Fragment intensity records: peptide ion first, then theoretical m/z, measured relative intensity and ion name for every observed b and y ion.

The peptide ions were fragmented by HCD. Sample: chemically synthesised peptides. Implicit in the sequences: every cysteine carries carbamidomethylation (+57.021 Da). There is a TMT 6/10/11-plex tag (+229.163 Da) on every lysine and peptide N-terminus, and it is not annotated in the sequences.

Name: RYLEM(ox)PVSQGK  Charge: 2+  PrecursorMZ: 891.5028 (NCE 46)
376.276 : 70.02 <y1+>
386.271 : 100.00 <b1+>
433.297 : 100.00 <y2+>
549.335 : 31.01 <b2+>
561.356 : 54.00 <y3+>
648.388 : 75.00 <y4+>
662.419 : 39.99 <b3+>
747.456 : 28.00 <y5+>
791.461 : 85.99 <b4+>
844.509 : 58.98 <y6+>

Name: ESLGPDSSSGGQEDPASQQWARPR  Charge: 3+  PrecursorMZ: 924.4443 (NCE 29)
272.172 : 4.00 <y2+>
359.213 : 4.00 <b1+>
446.245 : 4.00 <b2+>
514.773 : 1.00 <y8++>
559.329 : 5.00 <b3+>
598.818 : 100.00 <y10++>
616.350 : 5.00 <b4+>
656.331 : 3.00 <y11++>
828.430 : 12.00 <b6+>
915.462 : 2.00 <b7+>
972.451 : 10.00 <y18++>
1002.494 : 3.00 <b8+>
1078.491 : 1.00 <y20++>
1089.526 : 2.00 <b9+>
1107.002 : 3.00 <y21++>
1146.548 : 1.00 <b10+>
1163.544 : 2.00 <y22++>
1196.628 : 7.00 <y10+>
1203.569 : 2.00 <b11+>
1207.060 : 3.00 <y23++>
1250.581 : 1.00 <b22++>
1331.628 : 1.00 <b12+>
1460.670 : 2.00 <b13+>
1575.697 : 22.00 <b14+>

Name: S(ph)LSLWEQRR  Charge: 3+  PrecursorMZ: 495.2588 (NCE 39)
166.114 : 5.00 <y2++>
175.119 : 93.02 <y1+>
230.143 : 100.00 <y3++>
294.664 : 6.00 <y4++>
331.220 : 5.00 <y2+>
387.704 : 28.00 <y5++>
397.169 : 17.00 <b1+>
444.246 : 14.00 <y6++>
459.279 : 15.00 <y3+>
487.762 : 18.99 <y7++>
544.304 : 21.00 <y8++>
588.321 : 18.01 <y4+>
710.369 : 5.00 <b4+>
774.401 : 6.00 <y5+>

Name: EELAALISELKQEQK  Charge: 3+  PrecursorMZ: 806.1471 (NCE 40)
359.213 : 33.79 <b1+>
376.276 : 47.29 <y1+>
488.255 : 66.21 <b2+>
504.334 : 24.33 <y2+>
559.850 : 12.16 <y5++>
601.339 : 48.66 <b3+>
616.392 : 18.92 <y6++>
633.377 : 22.97 <y3+>
672.377 : 68.90 <b4+>
680.914 : 4.05 <y7++>
724.430 : 17.57 <y8++>
743.414 : 100.00 <b5+>
761.435 : 32.42 <y4+>
780.972 : 9.46 <y9++>
828.503 : 21.62 <b11++>
837.514 : 12.16 <y10++>
856.498 : 68.90 <b6+>
873.032 : 8.11 <y11++>
892.532 : 8.11 <b12++>
908.551 : 9.46 <y12++>
957.053 : 9.46 <b13++>
965.093 : 8.11 <y13++>
969.582 : 29.74 <b7+>
1021.083 : 5.40 <b14++>
1029.614 : 6.76 <y14++>
1056.614 : 10.81 <b8+>
1118.693 : 14.87 <y5+>
1185.656 : 13.51 <b9+>
1231.777 : 6.76 <y6+>
1298.740 : 9.46 <b10+>
1360.820 : 4.05 <y7+>
1447.852 : 14.87 <y8+>
1560.936 : 5.40 <y9+>
1674.020 : 2.70 <y10+>